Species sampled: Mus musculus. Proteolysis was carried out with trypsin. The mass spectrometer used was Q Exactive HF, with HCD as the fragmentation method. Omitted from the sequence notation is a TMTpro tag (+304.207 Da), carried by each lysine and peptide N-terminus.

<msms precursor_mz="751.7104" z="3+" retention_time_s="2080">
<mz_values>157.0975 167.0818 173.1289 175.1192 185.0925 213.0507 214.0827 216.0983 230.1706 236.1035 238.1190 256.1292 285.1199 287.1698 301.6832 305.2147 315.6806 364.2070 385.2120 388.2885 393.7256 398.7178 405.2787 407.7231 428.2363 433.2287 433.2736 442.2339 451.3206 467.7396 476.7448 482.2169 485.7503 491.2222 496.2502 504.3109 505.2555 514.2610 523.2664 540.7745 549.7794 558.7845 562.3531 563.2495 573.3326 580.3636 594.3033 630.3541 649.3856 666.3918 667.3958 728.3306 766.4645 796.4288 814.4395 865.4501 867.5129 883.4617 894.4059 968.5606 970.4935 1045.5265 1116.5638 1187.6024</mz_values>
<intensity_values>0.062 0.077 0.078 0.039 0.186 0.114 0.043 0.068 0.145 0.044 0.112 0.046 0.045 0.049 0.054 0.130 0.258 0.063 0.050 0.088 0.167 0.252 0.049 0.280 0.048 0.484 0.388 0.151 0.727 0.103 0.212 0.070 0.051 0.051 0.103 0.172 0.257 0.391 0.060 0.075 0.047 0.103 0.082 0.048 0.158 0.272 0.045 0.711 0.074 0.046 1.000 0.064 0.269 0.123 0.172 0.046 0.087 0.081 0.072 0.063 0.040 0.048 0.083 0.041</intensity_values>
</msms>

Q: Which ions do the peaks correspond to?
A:
y1 +K: 451.32
y2 +E: 580.36
y3 +S: 667.40
y4 +V: 766.46
y5 +T: 867.51
y6 +T: 968.56
b1 +Q: 433.27
b2 +A: 504.31
b4 +S[+79.9663]G: 728.33
y2-H2O: 562.35
y3-H2O: 649.39
b3-H3PO4: 573.33
b4-H3PO4: 630.35
b6-H3PO4: 814.44
b6-H2O: 894.41
b9-H3PO4: 1045.53
b10-H3PO4: 1116.56
b11-H3PO4: 1187.60
a1: 405.28
int PS-CO: 157.10
int PS-H2O: 167.08
int PS: 185.09
int SGA: 216.10
whole tag: 305.21

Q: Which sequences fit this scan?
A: QAS[+79.9663]GPSSSGAATTVSEK (almost certain)

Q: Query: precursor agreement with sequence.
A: The calculated m/z comes out at 751.7134, for an error of -3.9 ppm.